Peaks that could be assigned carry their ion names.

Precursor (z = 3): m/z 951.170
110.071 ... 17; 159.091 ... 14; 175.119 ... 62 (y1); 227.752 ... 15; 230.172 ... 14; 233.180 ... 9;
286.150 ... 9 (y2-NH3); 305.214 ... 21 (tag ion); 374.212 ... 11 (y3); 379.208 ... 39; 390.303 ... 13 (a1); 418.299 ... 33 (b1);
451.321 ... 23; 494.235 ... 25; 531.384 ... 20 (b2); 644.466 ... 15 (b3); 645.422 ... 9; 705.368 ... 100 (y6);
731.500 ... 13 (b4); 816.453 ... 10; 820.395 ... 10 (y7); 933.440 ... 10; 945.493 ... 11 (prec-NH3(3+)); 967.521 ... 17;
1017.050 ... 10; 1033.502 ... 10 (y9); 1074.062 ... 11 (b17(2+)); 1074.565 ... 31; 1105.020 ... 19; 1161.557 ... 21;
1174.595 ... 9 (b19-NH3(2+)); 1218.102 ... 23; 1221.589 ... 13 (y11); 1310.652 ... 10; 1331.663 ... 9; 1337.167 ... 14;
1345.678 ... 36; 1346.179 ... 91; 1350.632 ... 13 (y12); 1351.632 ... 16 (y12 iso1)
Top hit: (tmtpro)-LLISLSQGNRDESTNVDMSLAQR
Confidence in the match: almost certain, 99%
Molecular formula: C112[13C]7H204N34[15N]2O42S
Calculated mass: 2850.4830 Da
Intensity explained: 45%
Bond coverage: 11 of 22
Taxon: Homo sapiens
Residues the ladder does not order: L5-D11, S13-T14, N15-V16, M18-L20, A21-Q22

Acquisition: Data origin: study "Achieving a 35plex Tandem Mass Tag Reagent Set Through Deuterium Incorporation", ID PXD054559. The biological source of the sample is Homo sapiens. Peptides were produced with trypsin as the protease. The fragmentation method was HCD.